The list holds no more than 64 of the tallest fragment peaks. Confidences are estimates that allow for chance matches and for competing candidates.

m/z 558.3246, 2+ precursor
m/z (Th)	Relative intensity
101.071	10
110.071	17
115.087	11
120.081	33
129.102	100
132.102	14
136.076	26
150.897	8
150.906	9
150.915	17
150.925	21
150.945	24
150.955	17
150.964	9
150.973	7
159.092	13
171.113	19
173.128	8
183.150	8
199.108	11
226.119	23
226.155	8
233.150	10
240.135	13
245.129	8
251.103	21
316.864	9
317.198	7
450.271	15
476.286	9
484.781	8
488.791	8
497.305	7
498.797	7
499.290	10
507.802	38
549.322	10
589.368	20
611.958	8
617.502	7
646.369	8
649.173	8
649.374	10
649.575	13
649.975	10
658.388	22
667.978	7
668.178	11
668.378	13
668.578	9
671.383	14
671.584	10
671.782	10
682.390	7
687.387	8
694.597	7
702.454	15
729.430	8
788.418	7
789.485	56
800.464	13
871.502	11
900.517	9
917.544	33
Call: TPQSILRSTL
Certainty: 0.99
Formula: C48H86N14O16 | Precursor error: +0.0 ppm | Order not fixed by the main ion series: R7-S8
Explained peaks: 789.485 [y7+], 507.802 [y9++], 917.544 [y8+], 589.368 [y5+], 171.113 [a2+], 450.271 [y8-H2O++], 702.454 [y6+], 132.102 [y1+], 199.108 [b2+], 499.290 [y9-NH3++], 233.150 [y2+], 101.071 [imm Q], 549.322 [parent-H2O++], 900.517 [y8-NH3+], 476.286 [y4+], 498.797 [y9-H2O++]

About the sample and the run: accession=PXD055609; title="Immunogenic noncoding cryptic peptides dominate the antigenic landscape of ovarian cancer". Sample origin: Homo sapiens. Sample details: clinical group: metastatic ovarian cancer; extract: HLA class I immunopeptidome. There was no protease digestion in this experiment. Instrument used: Orbitrap Eclipse. Fragmentation used: HCD.